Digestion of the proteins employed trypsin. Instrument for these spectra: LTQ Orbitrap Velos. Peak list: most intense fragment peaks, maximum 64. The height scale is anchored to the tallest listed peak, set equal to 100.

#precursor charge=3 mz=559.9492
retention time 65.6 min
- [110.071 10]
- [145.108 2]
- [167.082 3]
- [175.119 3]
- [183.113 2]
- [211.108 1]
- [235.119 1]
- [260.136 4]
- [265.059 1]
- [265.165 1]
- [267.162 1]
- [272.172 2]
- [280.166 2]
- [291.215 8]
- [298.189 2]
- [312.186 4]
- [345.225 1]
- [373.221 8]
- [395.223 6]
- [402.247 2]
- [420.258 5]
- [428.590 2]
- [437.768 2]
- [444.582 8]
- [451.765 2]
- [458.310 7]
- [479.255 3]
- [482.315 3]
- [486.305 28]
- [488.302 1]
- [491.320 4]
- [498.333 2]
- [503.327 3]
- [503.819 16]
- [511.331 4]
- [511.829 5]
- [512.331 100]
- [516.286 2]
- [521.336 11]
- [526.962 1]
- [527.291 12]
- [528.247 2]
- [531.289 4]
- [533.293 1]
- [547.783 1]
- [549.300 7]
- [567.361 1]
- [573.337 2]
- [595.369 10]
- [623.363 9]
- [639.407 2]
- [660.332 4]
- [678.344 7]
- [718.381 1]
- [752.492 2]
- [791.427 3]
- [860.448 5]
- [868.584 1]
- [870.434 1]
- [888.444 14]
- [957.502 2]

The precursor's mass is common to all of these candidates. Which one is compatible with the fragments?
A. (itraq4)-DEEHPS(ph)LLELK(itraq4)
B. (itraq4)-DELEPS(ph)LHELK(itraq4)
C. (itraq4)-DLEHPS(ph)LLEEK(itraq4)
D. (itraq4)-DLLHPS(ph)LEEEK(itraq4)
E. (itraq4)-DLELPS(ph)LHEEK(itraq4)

Chosen: D ((itraq4)-DLLHPS(ph)LEEEK(itraq4)).

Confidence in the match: 0.99
Identified fragments:
| m/z | ion |
|---|---|
| 291.215 | y1+ |
| 420.258 | y2+ |
| 549.300 | y3+ |
| 678.344 | y4+ |
| 791.427 | y5+ |
| 528.247 | y7++ |
| 260.136 | b1+ |
| 373.221 | b2+ |
| 486.305 | b3+ |
| 623.363 | b4+ |
| 312.186 | b4++ |
| 402.247 | y2-H2O+ |
| 531.289 | y3-H2O+ |
| 660.332 | y4-H2O+ |
| 860.448 | y6-H3PO4+ |
| 957.502 | y7-H3PO4+ |
| 479.255 | y7-H3PO4++ |
| 547.783 | y8-H3PO4++ |
| 395.223 | b6-H3PO4++ |
| 451.765 | b7-H3PO4++ |
| 516.286 | b8-H3PO4++ |
| 345.225 | a2+ |
| 458.310 | a3+ |
| 595.369 | a4+ |
| 527.291 | precursor-H3PO4+++ |
| 110.071 | immonium H |
| 145.108 | intact tag |